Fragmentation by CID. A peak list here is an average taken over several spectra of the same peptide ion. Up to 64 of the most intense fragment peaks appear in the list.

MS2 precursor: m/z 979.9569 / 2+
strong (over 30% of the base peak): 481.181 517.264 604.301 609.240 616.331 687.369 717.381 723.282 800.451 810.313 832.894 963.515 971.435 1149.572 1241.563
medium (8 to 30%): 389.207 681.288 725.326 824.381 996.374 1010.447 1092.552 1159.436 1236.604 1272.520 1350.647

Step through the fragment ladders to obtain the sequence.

The neutral mass is 1957.899 Da for the 2+ precursor at m/z 979.9569.

With water plus a proton (19.018) as the starting point, the y ladder from the C-terminus reads:
y? 389.207: +370.189 = residues left unassigned
y? 517.264: +128.057 = Q
y? 616.331: +99.067 = V
y? 687.369: +71.038 = A
y? 800.451: +113.082 = L/I
y? 963.515: +163.064 = Y
y? 1092.552: +129.037 = E
y? 1149.572: +57.020 = G
y? 1236.604: +87.032 = S
y? 1350.647: +114.043 = N
Delta mass, final y ion to intact peptide (MH+): 608.26 = residues left unassigned

b series, read from the N-terminus, beginning at a proton (1.007):
b? 481.181: +480.174 = residues left unassigned
b? 609.240: +128.059 = Q
b? 723.282: +114.042 = N
b? 810.313: +87.031 = S
b? 996.374: +186.061 = a gap that may be W, or A + D, or E + G (this step gives no order)
b? 1159.436: +163.062 = Y
b? 1272.520: +113.084 = L/I

That gives [480.174]QNSGEYLAVQ[370.189]; these steps do not settle the rest. Each L may be isoleucine.

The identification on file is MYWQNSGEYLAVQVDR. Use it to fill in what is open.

480.174 = MYW (calculated 480.183)
370.189 = VDR (calculated 370.196)
Total: 1957.899 Da calculated, 1957.899 Da from the precursor.

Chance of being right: 0.99
Assignments: 389.207 y3; 517.264 y4; 616.331 y5; 687.369 y6; 800.451 y7; 963.515 y8; 1092.552 y9; 1149.572 y10; 1236.604 y11; 1350.647 y12; 832.894 y14^2+; 481.181 b3; 609.240 b4; 723.282 b5; 810.313 b6; 996.374 b8; 1159.436 b9; 1272.520 b10; 824.381 y14-17^2+; 971.435 p-17^2+